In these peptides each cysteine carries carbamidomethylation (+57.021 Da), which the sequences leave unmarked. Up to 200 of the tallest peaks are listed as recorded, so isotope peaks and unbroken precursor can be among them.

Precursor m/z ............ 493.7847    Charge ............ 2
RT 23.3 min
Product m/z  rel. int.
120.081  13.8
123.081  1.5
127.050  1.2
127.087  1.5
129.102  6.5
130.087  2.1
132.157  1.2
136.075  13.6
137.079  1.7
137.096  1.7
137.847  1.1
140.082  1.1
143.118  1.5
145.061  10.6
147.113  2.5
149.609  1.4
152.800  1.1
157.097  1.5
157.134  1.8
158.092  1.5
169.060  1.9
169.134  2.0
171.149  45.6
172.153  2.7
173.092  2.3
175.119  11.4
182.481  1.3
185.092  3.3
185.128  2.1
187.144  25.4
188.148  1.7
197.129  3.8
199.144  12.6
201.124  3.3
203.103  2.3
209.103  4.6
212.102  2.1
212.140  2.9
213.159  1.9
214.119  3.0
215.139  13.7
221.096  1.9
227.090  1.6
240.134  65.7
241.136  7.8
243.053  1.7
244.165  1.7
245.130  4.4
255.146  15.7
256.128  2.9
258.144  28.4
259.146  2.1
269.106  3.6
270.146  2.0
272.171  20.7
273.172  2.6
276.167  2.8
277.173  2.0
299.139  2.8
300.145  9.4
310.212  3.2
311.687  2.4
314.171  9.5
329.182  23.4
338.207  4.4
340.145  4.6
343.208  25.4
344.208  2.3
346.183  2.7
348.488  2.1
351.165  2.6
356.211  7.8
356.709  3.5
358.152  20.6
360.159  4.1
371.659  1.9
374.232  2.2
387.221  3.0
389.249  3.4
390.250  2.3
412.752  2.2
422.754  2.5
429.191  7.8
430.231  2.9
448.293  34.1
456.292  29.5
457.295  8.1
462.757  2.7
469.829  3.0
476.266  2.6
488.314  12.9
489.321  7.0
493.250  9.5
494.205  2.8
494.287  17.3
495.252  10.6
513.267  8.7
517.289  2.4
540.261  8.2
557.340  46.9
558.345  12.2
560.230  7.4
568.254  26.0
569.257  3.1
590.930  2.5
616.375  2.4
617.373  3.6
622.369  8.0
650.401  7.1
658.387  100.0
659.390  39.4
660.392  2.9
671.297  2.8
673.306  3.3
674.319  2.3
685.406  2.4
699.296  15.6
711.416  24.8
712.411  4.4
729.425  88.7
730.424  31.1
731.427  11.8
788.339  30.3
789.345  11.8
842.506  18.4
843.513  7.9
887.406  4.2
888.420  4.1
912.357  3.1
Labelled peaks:
b(1)	145.061
int LA-28	157.134
y(1)-17	158.092
int AT	173.092
y(1)	175.119
int TT-18	185.092
int LA	185.128
int TL-28	187.144
int TL-28 M+1	188.148
int TL-18	197.129
int TT	203.103
int TL	215.139
b(2)-18	240.134
b(2)-18 M+1	241.136
y(2)-17	255.146
b(2)	258.144
b(2) M+1	259.146
y(2)	272.171
y(2) M+1	273.172
b(3)	329.182
y(3)	343.208
y(7)-18(2+)	356.211
y(7)-18(2+) M+1	356.709
int LATT	387.221
y(8)-18(2+)	412.752
b(4)	430.231
y(4)	456.292
y(4) M+1	457.295
b(5)-18	513.267
y(5)	557.340
y(5) M+1	558.345
y(6)	658.387
y(6) M+1	659.390
y(6) M+2	660.392
y(7)-18	711.416
y(7)	729.425
y(7) M+1	730.424
y(7) M+2	731.427
y(8)	842.506
y(8) M+1	843.513
Proposed peptide: (carb)-TLATTLAPR - almost certain
Mods: carbamylation on the N-terminus | Formula: C42H75N13O14 | Calculated monoisotopic mass: 985.5556 Da | Matched intensity: 59% | Neutral mass: 985.555 Da

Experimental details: The analysed material came from Homo sapiens. The proteins had been digested by trypsin. Fragmentation | HCD.